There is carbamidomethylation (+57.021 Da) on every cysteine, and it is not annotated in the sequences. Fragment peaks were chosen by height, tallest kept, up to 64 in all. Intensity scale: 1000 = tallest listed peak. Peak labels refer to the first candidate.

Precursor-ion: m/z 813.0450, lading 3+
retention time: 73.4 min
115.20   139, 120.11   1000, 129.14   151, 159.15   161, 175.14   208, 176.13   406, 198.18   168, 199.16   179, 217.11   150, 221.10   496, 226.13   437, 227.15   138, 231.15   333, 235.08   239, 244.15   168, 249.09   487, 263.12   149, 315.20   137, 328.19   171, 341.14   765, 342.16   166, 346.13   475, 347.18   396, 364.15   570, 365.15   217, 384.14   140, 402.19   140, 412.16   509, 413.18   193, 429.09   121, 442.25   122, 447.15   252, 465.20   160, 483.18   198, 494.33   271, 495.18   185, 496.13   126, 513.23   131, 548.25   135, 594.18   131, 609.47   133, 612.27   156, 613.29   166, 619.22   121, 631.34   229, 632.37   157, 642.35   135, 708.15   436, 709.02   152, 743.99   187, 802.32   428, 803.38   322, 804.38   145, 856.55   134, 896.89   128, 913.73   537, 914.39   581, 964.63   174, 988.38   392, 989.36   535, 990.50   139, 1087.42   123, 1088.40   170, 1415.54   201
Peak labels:
imm F 120.11
imm W 159.15
y1 175.14
a2 221.10
b2-18 231.15
b2 249.09
b3-18 346.13
y3 347.18
b3 364.15
a4 483.18
y4 494.33
b5-18 594.18
b5 612.27
y5-18 613.29
y5 631.34
y12(2+) 708.15
y7 802.32
y16(2+) 913.73
y8 988.38
y9 or b19-18(2+) 1087.42
What it could be:
1. FTDFTPQDAPTEVWGNHFTAR: very high, 99%
Modifications: none
Molecular formula: C111H153N29O34
Theoretical neutral mass: 2436.1135 Da
Error: -0.1 ppm
Matched intensity: 43%
Order not fixed by the main ion series: F1-T2, F4-T5, P6-A9, P10-V13, G15-N16, T19-A20

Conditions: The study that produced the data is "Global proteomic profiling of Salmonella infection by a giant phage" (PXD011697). Sample origin: Salmonella phage SPN3US. Experimental condition: material: cells; medium: M9CA medium with glucose. Enzymatic digestion was performed using trypsin. Spectrometer: Orbitrap Fusion Lumos. Fragment m/z values are accurate only to about 0.5.